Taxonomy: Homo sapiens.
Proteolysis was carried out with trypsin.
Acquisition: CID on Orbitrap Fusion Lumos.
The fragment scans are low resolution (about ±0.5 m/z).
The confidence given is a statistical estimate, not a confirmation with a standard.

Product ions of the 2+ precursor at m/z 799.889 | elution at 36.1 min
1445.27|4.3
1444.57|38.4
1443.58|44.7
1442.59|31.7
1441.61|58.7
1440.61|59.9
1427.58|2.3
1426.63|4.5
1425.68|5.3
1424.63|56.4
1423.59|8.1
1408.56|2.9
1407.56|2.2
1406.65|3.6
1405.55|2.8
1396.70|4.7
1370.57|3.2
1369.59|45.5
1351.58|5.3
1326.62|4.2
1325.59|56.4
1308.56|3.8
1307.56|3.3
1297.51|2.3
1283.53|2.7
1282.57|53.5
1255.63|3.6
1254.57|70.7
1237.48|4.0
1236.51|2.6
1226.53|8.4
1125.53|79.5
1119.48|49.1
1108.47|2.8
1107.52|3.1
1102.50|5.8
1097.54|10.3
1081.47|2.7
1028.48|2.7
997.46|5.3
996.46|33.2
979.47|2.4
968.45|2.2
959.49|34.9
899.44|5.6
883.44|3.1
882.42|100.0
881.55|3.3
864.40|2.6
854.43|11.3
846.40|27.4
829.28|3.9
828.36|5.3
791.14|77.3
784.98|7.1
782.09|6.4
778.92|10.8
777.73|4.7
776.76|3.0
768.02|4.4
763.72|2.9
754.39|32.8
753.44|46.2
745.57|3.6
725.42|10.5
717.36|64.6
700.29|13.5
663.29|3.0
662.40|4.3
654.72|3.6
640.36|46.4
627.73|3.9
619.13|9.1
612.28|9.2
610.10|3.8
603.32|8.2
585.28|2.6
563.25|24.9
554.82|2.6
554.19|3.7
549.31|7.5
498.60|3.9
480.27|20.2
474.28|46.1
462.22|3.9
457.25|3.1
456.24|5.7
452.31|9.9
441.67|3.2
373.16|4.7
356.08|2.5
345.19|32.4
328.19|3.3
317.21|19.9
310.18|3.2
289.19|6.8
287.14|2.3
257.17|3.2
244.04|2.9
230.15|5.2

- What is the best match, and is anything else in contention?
  (tmt)-SYC(cam)LENEEAVR (0.99)

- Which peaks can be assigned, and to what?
  882.42 b5 | 1125.53 b7 | 791.14 precursor-H2O++ | 1254.57 b8 | 717.36 y6 | 1325.59 b9 | 1424.63 b10 | 1282.57 y10 | 1119.48 y9 | 640.36 b3 | 753.44 b4 | 474.28 y4 | 959.49 y8 | 996.46 b6 | 345.19 y3 | 846.40 y7 | 480.27 b2 | 317.21 b1 | 700.29 y6-NH3 | 854.43 a5 | 725.42 a4 | 1097.54 a7 | 452.31 a2 | 612.28 a3 | 1226.53 a8 | 603.32 y5 | 289.19 a1 | 1102.50 y9-NH3 | 456.24 y4-H2O | 997.46 b6 iso1 | 828.36 y7-H2O | 1425.68 b10 iso1 | 1396.70 a10 | 1326.62 b9 iso1 | 1237.48 b8-NH3 | 462.22 b2-H2O | 1308.56 b9-NH3 | 1406.65 b10-H2O | 1255.63 b8 iso1 | 1307.56 b9-H2O | 328.19 y3-NH3 | 257.17 y2-NH3 | 883.44 b5 iso1 | 1107.52 b7-H2O | 1283.53 y10 iso1 | 1236.51 b8-H2O | 864.40 b5-H2O | 585.28 y5-H2O | 979.47 b6-NH3 | 968.45 a6

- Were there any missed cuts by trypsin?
  The peptide contains none.

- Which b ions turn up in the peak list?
  b1, b2, b3, b4, b5, b6, b7, b8, b9 and b10.

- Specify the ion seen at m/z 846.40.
  Peak m/z 846.40 -> y7: the last 7 residues (ENEEAVR), charge 1+.

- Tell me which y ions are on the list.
  y3, y4, y5, y6, y7, y8, y9 and y10.